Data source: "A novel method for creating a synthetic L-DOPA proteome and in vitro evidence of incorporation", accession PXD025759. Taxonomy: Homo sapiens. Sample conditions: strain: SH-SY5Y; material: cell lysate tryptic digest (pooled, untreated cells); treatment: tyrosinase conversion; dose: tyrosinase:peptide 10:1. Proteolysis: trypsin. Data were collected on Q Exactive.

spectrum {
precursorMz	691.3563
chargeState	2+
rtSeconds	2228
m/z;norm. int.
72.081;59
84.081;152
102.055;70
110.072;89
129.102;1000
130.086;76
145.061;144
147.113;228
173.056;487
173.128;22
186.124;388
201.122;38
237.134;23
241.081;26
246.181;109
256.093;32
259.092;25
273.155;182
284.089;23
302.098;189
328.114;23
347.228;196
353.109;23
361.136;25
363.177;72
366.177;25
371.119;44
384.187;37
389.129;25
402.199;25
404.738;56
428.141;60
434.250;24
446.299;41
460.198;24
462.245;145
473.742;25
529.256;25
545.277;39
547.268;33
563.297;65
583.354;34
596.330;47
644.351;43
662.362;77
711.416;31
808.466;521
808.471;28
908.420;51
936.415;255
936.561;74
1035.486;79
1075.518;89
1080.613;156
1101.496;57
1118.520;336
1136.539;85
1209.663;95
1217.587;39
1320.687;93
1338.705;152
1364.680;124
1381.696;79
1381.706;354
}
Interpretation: [Carbamyl]-EESGKPGAHVTVK (confidence 90%)
Modified residues: carbamylation on the N-terminus; Elemental formula: C58H96N18O21; Calculated monoisotopic mass: 1380.6997 Da; Explained intensity: 85%; Source protein: Heterogeneous nuclear ribonucleoproteins A2/B1 (HNRNPA2B1, P22626); Observed mass: 1380.698 Da; Residues whose order the peaks leave open: G7-A8
Ions assigned:
ion	m/z
y1-H2O	129.102
y8	808.466
b1	173.056
int(GK)	186.124
p	1381.706
b11-H2O	1118.520
b9	936.415
y1	147.113
y3	347.228
b2	302.098
int(SGK)	273.155
y11	1080.613
immonium K-NH3	84.081
int(PGAHV)	462.245
a1	145.061
y2	246.181
y12	1209.663
immonium H	110.072
b11	1136.539
b10	1035.486
y1-NH3	130.086
y9	936.561
int(PGAH)	363.177
immonium E	102.055
int(PGAHVT)	563.297
b4-H2O	428.141
immonium V	72.081
y8 2+	404.738
a9	908.420
y12-H2O 2+	596.330
b3-H2O	371.119
y4	446.299
b12-H2O	1217.587
int(VT)	201.122
y5	583.354
y7	711.416
a3	361.136
int(ESGK)	402.199
b3	389.129
b9-NH3 2+	460.198
b2-H2O	284.089
int(HV)	237.134
int(VT-CO)	173.128